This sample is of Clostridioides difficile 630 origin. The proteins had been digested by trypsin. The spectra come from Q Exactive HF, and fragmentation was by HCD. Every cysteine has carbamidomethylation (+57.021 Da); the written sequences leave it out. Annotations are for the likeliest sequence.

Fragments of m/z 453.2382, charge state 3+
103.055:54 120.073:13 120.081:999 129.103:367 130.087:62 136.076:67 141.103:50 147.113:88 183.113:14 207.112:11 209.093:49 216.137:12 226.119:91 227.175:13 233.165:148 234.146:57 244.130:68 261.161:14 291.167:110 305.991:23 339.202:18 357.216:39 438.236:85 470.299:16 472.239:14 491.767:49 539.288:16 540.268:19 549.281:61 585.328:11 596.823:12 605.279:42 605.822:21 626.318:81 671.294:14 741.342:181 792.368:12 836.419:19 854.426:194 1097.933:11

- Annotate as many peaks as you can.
  m/z 147.11: y1
m/z 234.15: y2
m/z 291.17: y3
m/z 438.24: y4
m/z 539.29: y5
m/z 626.32: y6
m/z 741.34: y7
m/z 854.43: y8
m/z 491.77: y9++
m/z 549.28: y10++
m/z 605.82: y11++
m/z 261.16: b2
m/z 129.10: y1-H2O
m/z 130.09: y1-NH3
m/z 216.14: y2-H2O
m/z 836.42: y8-H2O
m/z 540.27: y10-H2O++
m/z 596.82: y11-H2O++
m/z 244.13: b4-NH3++
m/z 233.17: a2
m/z 357.22: internal-LDK
m/z 470.30: internal-LDKL
m/z 472.24: internal-DKLN[Deamidated]
m/z 120.08: F immonium

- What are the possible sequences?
  1. FLDKLN[Deamidated]STFGSK [99%]